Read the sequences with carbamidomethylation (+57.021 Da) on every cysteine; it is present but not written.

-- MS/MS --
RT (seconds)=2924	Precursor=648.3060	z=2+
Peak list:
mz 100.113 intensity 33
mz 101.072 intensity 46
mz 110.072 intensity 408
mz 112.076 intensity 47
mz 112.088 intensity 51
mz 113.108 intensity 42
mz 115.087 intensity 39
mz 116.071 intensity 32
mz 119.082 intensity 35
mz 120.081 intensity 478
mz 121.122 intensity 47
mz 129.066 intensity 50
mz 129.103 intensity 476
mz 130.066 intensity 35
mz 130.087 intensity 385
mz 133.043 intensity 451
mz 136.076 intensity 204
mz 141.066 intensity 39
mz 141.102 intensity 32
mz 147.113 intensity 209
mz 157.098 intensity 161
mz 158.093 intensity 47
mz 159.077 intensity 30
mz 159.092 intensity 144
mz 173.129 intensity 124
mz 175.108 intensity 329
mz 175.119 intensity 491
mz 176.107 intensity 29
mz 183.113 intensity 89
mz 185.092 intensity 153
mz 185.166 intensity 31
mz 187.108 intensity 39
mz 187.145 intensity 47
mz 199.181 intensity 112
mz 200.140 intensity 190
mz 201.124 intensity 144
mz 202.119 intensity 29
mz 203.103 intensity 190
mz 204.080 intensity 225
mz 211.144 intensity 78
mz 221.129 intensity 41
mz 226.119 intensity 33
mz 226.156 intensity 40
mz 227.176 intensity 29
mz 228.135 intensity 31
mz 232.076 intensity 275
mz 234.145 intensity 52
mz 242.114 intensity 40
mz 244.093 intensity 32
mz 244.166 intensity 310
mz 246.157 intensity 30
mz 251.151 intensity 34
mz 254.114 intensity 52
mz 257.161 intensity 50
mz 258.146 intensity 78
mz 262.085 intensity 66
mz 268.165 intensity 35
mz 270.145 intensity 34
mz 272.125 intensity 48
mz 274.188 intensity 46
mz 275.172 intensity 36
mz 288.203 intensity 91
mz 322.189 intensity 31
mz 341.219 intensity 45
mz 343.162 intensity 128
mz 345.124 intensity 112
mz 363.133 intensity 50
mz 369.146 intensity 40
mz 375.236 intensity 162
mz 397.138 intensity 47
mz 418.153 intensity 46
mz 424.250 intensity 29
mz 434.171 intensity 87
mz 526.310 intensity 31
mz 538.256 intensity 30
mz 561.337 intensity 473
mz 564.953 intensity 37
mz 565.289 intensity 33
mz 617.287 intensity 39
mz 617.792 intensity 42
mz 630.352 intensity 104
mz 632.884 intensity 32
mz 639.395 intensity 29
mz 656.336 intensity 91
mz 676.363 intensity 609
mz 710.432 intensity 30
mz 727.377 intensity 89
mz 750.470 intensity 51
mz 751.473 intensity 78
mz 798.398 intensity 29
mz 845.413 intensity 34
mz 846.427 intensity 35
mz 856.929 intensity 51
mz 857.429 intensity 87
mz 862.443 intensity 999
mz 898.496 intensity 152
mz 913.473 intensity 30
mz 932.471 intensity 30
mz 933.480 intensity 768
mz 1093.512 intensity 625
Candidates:
1. TTCAWDSVTVR	0.99
Modifications: only the fixed ones; Chemical formula: C54H86N16O19S; Calculated mass: 1294.5976 Da; Mass error: -0.1 ppm; Backbone bonds with an ion: 8 of 10; Source protein: Cubilin (CUBN, O60494); Residues: 2740-2750; Taxon: Homo sapiens; Neutral mass: 1294.597 Da
Peaks accounted for:
| m/z | ion |
|---|---|
| 175.12 | y1 +R |
| 274.19 | y2 +V |
| 375.24 | y3 +T |
| 561.34 | y5 +SV |
| 676.36 | y6 +D |
| 862.44 | y7 +W |
| 933.48 | y8 +A |
| 1093.51 | y9 +C |
| 203.10 | b2 +TT |
| 363.13 | b3 +C |
| 434.17 | b4 +A |
| 158.09 | y1-NH3 |
| 257.16 | y2-NH3 |
| 845.41 | y7-NH3 |
| 538.26 | y9-H2O^2 |
| 185.09 | b2-H2O |
| 345.12 | b3-H2O |
| 175.11 | a2 |
| 173.13 | internal VT-CO |
| 183.11 | internal VT-H2O |
| 187.11 | internal SV |
| 201.12 | internal VT |
| 204.08 | internal CA-CO |
| 232.08 | internal CA |
| 262.09 | internal TC |
| 418.15 | internal CAW |
| 112.09 | immonium R-NH3 |
| 133.04 | immonium C(cam) |
| 159.09 | immonium W |

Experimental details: The sample comes from Homo sapiens. The sample: material: kidney tissue; method: LC-MS/MS, Q Exactive HF. Ions fragmented via HCD.